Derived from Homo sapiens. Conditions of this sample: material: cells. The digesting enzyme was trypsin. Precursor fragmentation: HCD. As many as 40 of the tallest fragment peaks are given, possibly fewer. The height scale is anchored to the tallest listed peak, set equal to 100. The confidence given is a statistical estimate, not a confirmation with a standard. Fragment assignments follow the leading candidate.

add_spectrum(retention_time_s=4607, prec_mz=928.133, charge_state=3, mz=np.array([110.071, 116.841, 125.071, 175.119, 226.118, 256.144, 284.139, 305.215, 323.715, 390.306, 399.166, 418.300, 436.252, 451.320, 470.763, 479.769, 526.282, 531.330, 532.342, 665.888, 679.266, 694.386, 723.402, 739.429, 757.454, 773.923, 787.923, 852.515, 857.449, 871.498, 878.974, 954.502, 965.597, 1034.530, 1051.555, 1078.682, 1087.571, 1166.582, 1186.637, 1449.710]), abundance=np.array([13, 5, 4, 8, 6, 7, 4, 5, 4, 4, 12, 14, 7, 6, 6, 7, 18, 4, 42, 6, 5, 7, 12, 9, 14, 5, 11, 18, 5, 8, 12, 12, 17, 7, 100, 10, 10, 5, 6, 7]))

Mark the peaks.
y1 175.119, y5 531.330, y6 694.386, y7 857.449, y8 954.502, y9 1051.555, y9²⁺ 526.282, y10 1166.582, y12 1449.710, b1 418.300, b2 532.342, b4 757.454, b5 871.498, b7 1087.571, b8 1186.637, y9-NH3 1034.530, a1 390.306, internal PQ 226.118, internal PW-CO 256.144, internal PW 284.139, internal PWD 399.166, whole tag 305.215

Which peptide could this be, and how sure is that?
(tmtpro)-LNPQNSEVM(ox)PWDPPYYSGVIR [firm]

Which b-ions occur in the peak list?
b1, b2, b4, b5, b7 and b8.

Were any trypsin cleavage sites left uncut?
Missed sites: 0.